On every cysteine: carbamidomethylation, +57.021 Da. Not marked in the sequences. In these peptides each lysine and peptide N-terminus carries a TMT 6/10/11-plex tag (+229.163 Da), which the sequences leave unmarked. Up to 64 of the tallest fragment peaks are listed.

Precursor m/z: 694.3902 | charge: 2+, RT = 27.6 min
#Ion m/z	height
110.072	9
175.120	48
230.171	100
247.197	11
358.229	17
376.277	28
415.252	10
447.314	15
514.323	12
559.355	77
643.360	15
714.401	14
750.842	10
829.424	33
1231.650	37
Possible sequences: {"QGVEADITGLR": "firm, 99%"}
Modified residues: only the fixed ones
Calculated mass: 1386.7670 Da
Precursor error: -0.8 ppm
Explained intensity: 75%
Cleavages seen: 7 of 10
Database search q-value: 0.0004
Order taken from the database: I7-L10
Annotated peaks: 175.120 y1, 559.355 y5, 358.229 b1, 415.252 b2, 514.323 b3, 643.360 b4, 714.401 b5, 829.424 b6, 230.171 intact tag

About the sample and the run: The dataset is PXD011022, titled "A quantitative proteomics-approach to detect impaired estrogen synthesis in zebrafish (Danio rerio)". The material is from Danio rerio. The sample: material: testis; time: 21 days exposure. Protease used: trypsin. Instrument used: Q Exactive.